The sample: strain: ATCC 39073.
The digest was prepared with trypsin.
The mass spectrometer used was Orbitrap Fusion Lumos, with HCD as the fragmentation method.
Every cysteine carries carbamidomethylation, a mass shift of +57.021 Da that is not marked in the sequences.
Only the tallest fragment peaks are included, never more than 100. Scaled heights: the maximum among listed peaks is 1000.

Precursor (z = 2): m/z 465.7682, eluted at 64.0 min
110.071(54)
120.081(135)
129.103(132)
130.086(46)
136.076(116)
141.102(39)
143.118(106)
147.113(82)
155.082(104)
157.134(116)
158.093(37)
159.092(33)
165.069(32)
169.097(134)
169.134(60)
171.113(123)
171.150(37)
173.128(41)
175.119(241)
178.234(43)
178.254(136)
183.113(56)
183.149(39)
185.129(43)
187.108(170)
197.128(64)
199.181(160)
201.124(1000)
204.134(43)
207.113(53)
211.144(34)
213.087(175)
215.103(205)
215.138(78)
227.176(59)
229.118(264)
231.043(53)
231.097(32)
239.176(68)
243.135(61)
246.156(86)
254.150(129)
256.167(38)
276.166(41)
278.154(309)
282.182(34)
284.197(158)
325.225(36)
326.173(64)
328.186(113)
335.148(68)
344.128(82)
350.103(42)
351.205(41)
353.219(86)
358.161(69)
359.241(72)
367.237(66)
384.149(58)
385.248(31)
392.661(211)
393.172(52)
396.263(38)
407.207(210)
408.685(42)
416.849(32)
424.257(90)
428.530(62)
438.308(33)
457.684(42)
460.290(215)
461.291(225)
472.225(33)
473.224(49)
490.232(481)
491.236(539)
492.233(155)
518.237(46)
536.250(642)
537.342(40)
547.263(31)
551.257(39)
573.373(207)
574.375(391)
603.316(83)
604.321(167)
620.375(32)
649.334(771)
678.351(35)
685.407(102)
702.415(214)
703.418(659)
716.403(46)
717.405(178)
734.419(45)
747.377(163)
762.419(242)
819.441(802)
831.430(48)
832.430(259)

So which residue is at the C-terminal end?
Arginine (R)

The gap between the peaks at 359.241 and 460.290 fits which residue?
The gap is 101.049, which matches threonine (T), residue mass 101.048.

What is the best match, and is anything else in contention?
DLELTLAR
Confidence: 99%

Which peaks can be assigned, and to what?
158.093 -> y1-NH3; 175.119 -> y1; 201.124 -> a2; 229.118 -> b2; 246.156 -> y2; 358.161 -> b3; 359.241 -> y3; 460.290 -> y4; 573.373 -> y5; 702.415 -> y6
Likely interfering peptide: VDLLPDMK, charge 2, m/z 465.75; its peaks: 147.113 -> y1; 215.103 -> b2; 278.154 -> y2; 328.186 -> b3; 490.232 -> y4; 603.316 -> y5; 716.403 -> y6; 831.430 -> y7